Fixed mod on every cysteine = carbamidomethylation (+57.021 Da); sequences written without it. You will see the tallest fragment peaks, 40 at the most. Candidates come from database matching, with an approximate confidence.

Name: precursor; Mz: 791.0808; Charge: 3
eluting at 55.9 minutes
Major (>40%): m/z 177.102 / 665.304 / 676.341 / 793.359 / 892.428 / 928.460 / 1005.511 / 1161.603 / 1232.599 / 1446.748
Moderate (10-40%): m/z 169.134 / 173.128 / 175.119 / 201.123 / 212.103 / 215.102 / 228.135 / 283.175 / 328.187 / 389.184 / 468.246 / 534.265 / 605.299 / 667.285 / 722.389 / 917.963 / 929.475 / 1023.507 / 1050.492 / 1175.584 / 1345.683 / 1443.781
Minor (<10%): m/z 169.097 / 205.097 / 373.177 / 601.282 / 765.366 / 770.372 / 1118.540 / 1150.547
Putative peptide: VDIIDKEDPGKGVIVQMSTGNR
Assignment confidence: good
Runners-up: none in contention
Elemental formula: C100H171N29O35S
Theoretical neutral mass: 2370.2213 Da
Precursor error: -0.3 ppm
Share of listed intensity explained: 49%
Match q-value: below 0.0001
Precursor neutral mass: 2370.221 Da
Annotated peaks: y(1) 175.12; y(5) 534.27; y(6) 665.30; y(7) 793.36; y(8) 892.43; y(9) 1005.51; y(11) 1161.60; y(14) 1443.78; y(14)^2 722.39; b(2) 215.10; b(3) 328.19; b(8) 928.46; VQ internal 228.14; PGK internal 283.18

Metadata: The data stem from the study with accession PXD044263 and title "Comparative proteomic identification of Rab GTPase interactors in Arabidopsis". Sample organism: Arabidopsis thaliana. Recorded for this sample: strain: Col-0; material: roots; treatment: naphthyl acetic acid; dose: 5 µM; time: 3 days after treatment (17 days growth); medium: 0.3x Murashige and Skoog, 1% sucrose, liquid; extract: anti-GFP co-immunoprecipitation of crosslinked microsomes. Digested with trypsin. Mass spectrometer: Q Exactive.